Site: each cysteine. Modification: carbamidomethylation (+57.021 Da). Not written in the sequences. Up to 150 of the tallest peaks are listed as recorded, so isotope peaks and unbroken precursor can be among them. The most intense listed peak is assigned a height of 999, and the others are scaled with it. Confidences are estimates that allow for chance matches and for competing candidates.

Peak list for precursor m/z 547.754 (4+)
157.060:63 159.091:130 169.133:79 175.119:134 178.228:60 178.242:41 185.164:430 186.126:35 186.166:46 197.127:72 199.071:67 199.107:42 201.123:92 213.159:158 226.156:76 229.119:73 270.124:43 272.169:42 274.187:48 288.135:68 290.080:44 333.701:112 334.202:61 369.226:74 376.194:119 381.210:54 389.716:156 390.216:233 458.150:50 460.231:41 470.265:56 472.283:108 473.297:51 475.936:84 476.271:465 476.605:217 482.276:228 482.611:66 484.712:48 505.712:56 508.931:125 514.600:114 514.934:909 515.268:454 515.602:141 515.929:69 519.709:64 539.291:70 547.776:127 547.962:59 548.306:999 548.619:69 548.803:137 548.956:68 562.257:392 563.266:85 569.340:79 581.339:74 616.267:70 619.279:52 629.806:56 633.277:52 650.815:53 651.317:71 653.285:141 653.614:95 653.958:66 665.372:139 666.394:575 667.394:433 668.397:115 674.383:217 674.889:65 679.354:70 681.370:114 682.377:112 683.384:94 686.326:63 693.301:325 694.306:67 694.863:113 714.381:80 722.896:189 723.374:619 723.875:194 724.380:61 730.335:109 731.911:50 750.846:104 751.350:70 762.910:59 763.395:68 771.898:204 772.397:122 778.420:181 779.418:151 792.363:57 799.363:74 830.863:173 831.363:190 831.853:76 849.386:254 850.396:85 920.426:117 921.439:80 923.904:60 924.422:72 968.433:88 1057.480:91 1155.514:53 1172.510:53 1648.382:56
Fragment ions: 175.119 (y1+ +R); 376.194 (y3+ +SN); 562.257 (y5+ +GE); 693.301 (y6+ +M); 792.363 (y7+ +V); 849.386 (y8+ +G); 920.426 (y9+ +A); 1057.480 (y10+ +H); 1172.510 (y11+ +D); 650.815 (y12++ +K); 686.326 (y13++ +A); 750.846 (y14++ +E); 830.863 (y15++ +C); 923.904 (y16++ +W); 616.267 (y16+++); 213.159 (b2+ +LV); 185.164 (a2+); 288.135 (internal GVM); 159.091 (Imm-W); 186.166 (a2+ M+1); 563.266 (y5+ M+1); 651.317 (y12++ M+1); 694.306 (y6+ M+1); 751.350 (y14++ M+1); 831.363 (y15++ M+1); 850.396 (y8+ M+1)
Putative IDs:
1. LVEWCEAKDHAGVMGESNR [near certain, 99%]
Modifications: only the fixed ones
Backbone bonds with an ion: 15 of 18
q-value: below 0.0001
Measured neutral mass: 2186.987 Da
Order taken from the database: L1-V2, G15-E16, S17-N18

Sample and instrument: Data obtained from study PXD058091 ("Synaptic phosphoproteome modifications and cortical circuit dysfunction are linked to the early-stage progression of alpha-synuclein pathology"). The sample was prepared from Mus musculus. Experimental condition: strain: C57; material: sensorimotor cortex homogenate; treatment: alpha-synuclein preformed fibrils; time: 3 months post-injection; extract: phosphopeptide enrichment (PolyMAC). Proteolytic enzyme: trypsin. Spectra were acquired by HCD fragmentation; the instrument was Orbitrap Fusion Lumos.